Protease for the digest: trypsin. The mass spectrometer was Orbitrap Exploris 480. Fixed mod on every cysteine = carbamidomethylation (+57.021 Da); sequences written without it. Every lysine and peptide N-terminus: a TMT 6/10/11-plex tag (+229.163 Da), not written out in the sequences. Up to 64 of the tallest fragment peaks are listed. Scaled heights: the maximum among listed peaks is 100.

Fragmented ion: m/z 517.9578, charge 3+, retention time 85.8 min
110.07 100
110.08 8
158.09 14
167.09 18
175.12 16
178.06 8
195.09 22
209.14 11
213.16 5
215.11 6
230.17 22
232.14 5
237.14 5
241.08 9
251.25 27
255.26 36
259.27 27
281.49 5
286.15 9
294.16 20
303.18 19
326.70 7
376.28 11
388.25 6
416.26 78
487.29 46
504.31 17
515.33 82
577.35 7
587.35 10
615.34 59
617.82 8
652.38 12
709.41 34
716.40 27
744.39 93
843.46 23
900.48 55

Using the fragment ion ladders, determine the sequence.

Precursor neutral mass is 1550.852 Da (m/z 517.9578, charge state 3+).

Stepping through the y ions from the C-terminus, beginning from water plus a proton (19.018):
y1 175.12: +156.10 = R
y2 232.14: +57.02 = G
y3 303.18: +71.04 = A
y4 416.26: +113.08 = L/I
y5 515.33: +99.07 = V
y6 652.38: +137.05 = H
y7 709.41: +57.03 = G
Gap between the last y ion and the whole peptide (MH+): 842.45 = a gap (residues unknown)

b series, read from the N-terminus, beginning at a proton (1.007):
b2 487.29: +486.28 = perhaps A + W, or E + Q, after taking off the terminal +229.16 (order unknown)
b3 615.34: +128.05 = Q
b4 744.39: +129.05 = E
b5 843.46: +99.07 = V
b6 900.48: +57.02 = G

Together the steps give <486.28>QEVGHVLAGR, with each open stretch written as its mass. L = Leu or Ile.

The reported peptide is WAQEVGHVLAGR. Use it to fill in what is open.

Gap 486.28 -> (+229.16)-WA (486.279)
Calculated mass 1550.852 Da; observed 1550.852 Da.

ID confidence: 99%
Interpreted peaks: Imm-H = 110.07; b4 = 744.39; y5 = 515.33; y4 = 416.26; b3 = 615.34; b6 = 900.48; b2 = 487.29; y7 = 709.41; a4 = 716.40; b5 = 843.46; int(GH) = 195.09; cleaved tag = 230.17; int(VGH) = 294.16; y3 = 303.18; int(GH-CO) = 167.09; y1 = 175.12; y1-NH3 = 158.09; y6 = 652.38; int(HV-CO) = 209.14; a3 = 587.35; y3-NH3 = 286.15; y6^2+ = 326.70; y2-NH3 = 215.11; a1 = 388.25; y2 = 232.14; int(VL) = 213.16; int(HV) = 237.14